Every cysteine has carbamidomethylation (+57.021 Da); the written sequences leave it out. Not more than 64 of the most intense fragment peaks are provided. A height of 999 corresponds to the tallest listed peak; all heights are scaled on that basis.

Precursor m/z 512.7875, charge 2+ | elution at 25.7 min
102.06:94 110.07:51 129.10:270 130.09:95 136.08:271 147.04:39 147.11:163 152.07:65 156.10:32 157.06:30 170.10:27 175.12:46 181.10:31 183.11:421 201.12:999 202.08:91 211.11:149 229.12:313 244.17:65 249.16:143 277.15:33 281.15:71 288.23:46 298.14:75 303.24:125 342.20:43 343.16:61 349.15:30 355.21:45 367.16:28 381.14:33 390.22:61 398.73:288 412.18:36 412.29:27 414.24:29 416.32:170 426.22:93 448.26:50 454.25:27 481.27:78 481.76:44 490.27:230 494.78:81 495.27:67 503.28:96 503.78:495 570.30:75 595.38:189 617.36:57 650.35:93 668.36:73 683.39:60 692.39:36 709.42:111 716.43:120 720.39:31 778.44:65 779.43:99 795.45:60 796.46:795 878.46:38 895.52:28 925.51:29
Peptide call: LDLLEFFK
Chance of being right: 0.40
Runners-up: VELLHQSAK, 0.20
Another sequence also explains some of the peaks.
Explained peaks (first sequence): imm. E at 102.06; y(1)-H2O at 129.10; y(1)-NH3 at 130.09; y(1) at 147.11; a(2) at 201.12; b(2)-H2O at 211.11; b(2) at 229.12; y(2)-NH3 at 277.15; b(3) at 342.20; y(6)-NH3^2+ at 390.22; y(6)^2+ at 398.73; parent-H2O^2+ at 503.78; y(4) at 570.30; y(5) at 683.39; y(6)-H2O at 778.44; y(6)-NH3 at 779.43; y(6) at 796.46; b(7) at 878.46

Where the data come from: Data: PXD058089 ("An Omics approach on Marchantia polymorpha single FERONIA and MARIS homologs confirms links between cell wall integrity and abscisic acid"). The analysed material came from Marchantia polymorpha. Recorded for this sample: run type: fraction series; material: thallus with rhizoids; pooled conditions: Tak-1, Tak-2, Mpfer-1, Mpmri-1; extract: strong cation exchange fractionation; fraction: SCX fraction 8. The protease used was trypsin. Which instrument and fragmentation? Q Exactive Plus and HCD.